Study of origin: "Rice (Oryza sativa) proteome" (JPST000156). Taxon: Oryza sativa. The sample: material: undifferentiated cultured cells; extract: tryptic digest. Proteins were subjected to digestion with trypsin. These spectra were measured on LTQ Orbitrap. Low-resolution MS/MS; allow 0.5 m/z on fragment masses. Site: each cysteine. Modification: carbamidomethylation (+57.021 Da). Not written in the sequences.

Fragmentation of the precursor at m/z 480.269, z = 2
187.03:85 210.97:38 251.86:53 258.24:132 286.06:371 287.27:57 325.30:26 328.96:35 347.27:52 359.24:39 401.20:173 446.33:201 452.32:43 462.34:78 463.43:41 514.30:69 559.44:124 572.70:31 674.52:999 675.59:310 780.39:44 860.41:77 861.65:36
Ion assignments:
* 674.52 = y6+
* 286.06 = b2+
* 675.59 = y6+ M+1
* 446.33 = y4+
* 401.20 = b3+
* 258.24 = a2+
* 559.44 = y5+
* 860.41 = y7+
* 514.30 = b4+
* 359.24 = y3+
Match: VWDISALR (high)
PTMs: none; Chemical formula: C44H70N12O12; Share of listed intensity explained: 80%; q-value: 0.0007; Organism: Oryza sativa